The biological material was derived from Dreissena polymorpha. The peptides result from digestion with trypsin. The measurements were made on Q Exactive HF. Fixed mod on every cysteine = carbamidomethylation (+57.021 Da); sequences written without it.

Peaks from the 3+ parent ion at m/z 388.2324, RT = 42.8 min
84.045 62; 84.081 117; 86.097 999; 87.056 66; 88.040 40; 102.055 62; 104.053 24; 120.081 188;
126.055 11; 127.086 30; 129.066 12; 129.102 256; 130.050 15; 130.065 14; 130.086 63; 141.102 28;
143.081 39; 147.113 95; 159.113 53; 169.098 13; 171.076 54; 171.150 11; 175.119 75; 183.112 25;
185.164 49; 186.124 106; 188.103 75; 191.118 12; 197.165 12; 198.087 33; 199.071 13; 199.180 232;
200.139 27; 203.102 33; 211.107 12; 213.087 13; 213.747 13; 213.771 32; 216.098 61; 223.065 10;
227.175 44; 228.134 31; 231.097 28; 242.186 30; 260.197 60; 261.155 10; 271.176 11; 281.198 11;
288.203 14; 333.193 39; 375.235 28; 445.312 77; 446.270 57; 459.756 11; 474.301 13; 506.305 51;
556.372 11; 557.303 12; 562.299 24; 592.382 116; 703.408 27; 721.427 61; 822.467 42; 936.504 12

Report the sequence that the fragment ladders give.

The neutral mass of the precursor (m/z 388.2324, 3+) is 1161.675 Da.

From a start of water plus a proton (19.018), the y ions read from the C-terminal end:
y1 147.113: +128.095 = K
y2 260.197: +113.084 = L/I
y4 445.312: +185.115 = a gap that fits G + K (order open)
y5 592.382: +147.070 = F
y6 721.427: +129.045 = E
y7 822.467: +101.040 = T
y8 936.504: +114.037 = N
Going from the last y ion to the whole peptide (MH+): 226.18 = a gap consistent with L/I + L/I

So far the sequence reads {226.18}NTEF{185.115}LK, with masses in place of the unread parts. Mass does not tell L from I, so L stands for either.

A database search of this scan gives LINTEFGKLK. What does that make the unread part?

226.18 Da is LI, whose residues add up to 226.168.
185.115 Da is GK, whose residues add up to 185.116.
Whole peptide: calculated 1161.676 Da, measured 1161.675.

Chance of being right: 0.99
Ion assignments: 84.05 -> immonium E-H2O, 84.08 -> immonium K-NH3, 86.10 -> immonium L/I, 87.06 -> immonium N, 102.06 -> immonium E, 120.08 -> immonium F, 129.10 -> y1-H2O, 130.09 -> y1-NH3, 147.11 -> y1, 186.12 -> internal GK, 188.10 -> internal NT-CO, 198.09 -> internal NT-H2O, 199.18 -> a2, 200.14 -> internal IN-CO, 203.10 -> internal TE-CO, 213.09 -> internal TE-H2O, 216.10 -> internal NT, 227.18 -> b2, 228.13 -> internal IN, 231.10 -> internal TE, 242.19 -> y2-H2O, 260.20 -> y2, 333.19 -> internal FGK, 445.31 -> y4, 459.76 -> y8-H2O(2+), 592.38 -> y5, 703.41 -> y6-H2O, 721.43 -> y6, 822.47 -> y7, 936.50 -> y8